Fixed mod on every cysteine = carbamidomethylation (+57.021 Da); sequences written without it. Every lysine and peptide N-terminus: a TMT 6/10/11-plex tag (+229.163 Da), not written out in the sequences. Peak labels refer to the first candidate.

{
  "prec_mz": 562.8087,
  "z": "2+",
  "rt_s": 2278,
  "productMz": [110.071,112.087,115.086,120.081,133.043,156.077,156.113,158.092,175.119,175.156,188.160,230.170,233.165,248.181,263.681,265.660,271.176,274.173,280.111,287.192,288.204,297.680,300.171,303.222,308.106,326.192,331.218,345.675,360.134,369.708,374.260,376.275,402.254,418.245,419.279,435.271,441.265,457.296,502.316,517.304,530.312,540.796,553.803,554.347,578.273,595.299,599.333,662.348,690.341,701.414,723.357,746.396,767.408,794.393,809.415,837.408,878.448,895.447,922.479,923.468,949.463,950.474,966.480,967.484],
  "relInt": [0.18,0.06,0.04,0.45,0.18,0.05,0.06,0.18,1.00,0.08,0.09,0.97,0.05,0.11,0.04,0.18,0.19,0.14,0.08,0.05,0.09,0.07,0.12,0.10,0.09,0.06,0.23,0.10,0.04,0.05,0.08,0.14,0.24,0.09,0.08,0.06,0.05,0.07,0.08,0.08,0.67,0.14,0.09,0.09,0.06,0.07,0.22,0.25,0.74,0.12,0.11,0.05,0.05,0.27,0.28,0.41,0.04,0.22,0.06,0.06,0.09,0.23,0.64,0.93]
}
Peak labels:
175.119 y1
288.204 y2
435.271 y3
595.299 y4
723.357 y5
794.393 y6
331.218 b1
402.254 b2
530.312 b3
690.341 b4
837.408 b5
158.092 y1-NH3
271.176 y2-NH3
418.245 y3-NH3
578.273 y4-NH3
303.222 a1
374.260 a2
502.316 a3
662.348 a4
809.415 a5
553.803 p-H2O++
280.111 internal-CF-CO
308.106 internal-CF
360.134 internal-AQC
112.087 imm R-NH3
120.081 imm F
133.043 imm C(cam)
230.170 intact tag
Top hit: TAQCFLR
Confidence: very strong, 99%
Mods: only the fixed ones
Theoretical neutral mass: 1123.6011 Da
Precursor mass error: +1.5 ppm
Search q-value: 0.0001

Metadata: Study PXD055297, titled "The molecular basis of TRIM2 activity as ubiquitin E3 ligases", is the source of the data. Species in the dataset: Homo sapiens and Mus musculus. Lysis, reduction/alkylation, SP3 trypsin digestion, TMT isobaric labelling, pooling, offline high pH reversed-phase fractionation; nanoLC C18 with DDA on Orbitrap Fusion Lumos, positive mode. Proteolytic enzyme: trypsin. Fragmentation: HCD.